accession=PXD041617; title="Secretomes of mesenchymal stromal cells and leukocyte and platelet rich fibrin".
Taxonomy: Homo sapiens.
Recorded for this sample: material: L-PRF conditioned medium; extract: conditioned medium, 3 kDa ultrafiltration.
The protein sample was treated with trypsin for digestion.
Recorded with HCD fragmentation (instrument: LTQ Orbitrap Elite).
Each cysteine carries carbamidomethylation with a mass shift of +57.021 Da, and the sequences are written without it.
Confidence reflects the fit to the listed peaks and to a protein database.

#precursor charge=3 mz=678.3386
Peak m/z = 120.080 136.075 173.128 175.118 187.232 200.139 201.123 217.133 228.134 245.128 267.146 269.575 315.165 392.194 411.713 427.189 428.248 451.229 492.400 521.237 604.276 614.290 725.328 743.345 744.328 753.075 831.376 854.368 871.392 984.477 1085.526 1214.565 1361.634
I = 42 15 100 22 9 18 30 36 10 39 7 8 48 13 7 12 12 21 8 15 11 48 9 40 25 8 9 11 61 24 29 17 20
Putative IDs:
  SINLPFFETLQEYFER	high, 99%
Modified residues: none; Chemical formula: C96H137N21O28; Calculated mass: 2031.9942 Da; Mass error: -0.1 ppm; Bonds covered: 11 of 15; Source protein: Apolipoprotein B-100 (APOB, P04114); Taxon: Homo sapiens; Neutral mass: 2031.994 Da; Peptide ends: one end was not made by the enzyme; Order taken from the database: S1-I2, P5-F6, Q11-E12, F14-E15
Identified fragments: 175.12: y1, 451.23: y3, 614.29: y4, 871.39: y6, 984.48: y7, 1085.53: y8, 1214.57: y9, 1361.63: y10, 201.12: b2, 315.17: b3, 428.25: b4, 725.33: y5-H2O, 854.37: y6-NH3, 173.13: a2, 200.14: internal-IN-CO, 217.13: internal-PF-CO, 228.13: internal-IN, 245.13: internal-PF, 392.19: internal-PFF, 521.24: internal-PFFE, 120.08: imm F, 136.08: imm Y